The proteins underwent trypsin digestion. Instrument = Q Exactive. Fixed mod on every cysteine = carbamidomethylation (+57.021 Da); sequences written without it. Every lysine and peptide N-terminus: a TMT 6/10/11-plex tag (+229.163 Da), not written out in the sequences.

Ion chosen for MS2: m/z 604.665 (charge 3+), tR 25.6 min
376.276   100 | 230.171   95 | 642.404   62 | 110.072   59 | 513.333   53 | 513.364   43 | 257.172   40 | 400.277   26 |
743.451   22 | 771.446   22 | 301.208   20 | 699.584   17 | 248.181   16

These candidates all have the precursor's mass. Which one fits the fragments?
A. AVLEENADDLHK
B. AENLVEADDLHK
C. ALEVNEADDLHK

Candidate A, AVLEENADDLHK. How many b and y ions match? 8 for A, 4 for B and 5 for C.

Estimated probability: 0.99
Assigned peaks: {"376.276": "y1", "513.333": "y2", "257.172": "y2++", "301.208": "b1", "400.277": "b2", "513.364": "b3", "642.404": "b4", "771.446": "b5", "743.451": "a5", "110.072": "immonium H", "230.171": "intact tag"}